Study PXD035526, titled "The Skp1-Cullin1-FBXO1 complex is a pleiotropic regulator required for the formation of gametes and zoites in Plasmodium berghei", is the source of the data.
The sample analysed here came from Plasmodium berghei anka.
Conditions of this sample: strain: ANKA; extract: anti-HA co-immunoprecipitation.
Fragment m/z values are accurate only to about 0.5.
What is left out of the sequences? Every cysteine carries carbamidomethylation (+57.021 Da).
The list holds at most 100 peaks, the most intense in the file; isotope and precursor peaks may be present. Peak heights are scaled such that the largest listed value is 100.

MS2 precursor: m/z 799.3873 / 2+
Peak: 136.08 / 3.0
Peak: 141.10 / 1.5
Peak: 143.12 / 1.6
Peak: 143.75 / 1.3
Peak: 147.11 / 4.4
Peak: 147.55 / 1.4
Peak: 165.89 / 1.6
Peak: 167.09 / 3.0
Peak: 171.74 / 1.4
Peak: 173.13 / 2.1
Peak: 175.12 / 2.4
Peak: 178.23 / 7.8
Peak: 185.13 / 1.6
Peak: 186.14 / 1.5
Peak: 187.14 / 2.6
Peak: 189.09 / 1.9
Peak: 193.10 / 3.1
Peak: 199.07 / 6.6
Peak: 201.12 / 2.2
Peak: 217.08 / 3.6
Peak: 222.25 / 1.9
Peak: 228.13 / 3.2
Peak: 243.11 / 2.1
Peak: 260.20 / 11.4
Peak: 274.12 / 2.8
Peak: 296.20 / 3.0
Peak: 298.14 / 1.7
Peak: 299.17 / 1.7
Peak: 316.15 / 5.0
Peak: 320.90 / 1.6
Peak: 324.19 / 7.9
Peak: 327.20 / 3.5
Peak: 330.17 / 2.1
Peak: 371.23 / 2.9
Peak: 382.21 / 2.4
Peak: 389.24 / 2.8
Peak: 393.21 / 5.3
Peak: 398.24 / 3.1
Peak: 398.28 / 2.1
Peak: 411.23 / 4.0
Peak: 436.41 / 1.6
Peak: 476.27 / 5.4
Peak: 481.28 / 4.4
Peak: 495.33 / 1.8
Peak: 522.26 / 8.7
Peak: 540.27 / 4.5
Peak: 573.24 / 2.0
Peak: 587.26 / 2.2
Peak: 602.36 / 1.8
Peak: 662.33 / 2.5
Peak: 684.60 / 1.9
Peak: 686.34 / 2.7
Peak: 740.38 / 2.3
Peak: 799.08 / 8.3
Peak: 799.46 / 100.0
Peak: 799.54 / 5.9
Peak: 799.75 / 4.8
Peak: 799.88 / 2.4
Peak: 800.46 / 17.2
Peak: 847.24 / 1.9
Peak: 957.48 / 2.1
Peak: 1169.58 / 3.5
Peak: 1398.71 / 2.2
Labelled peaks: none made
Top candidate: unknown
Precursor neutral mass: 1596.760 Da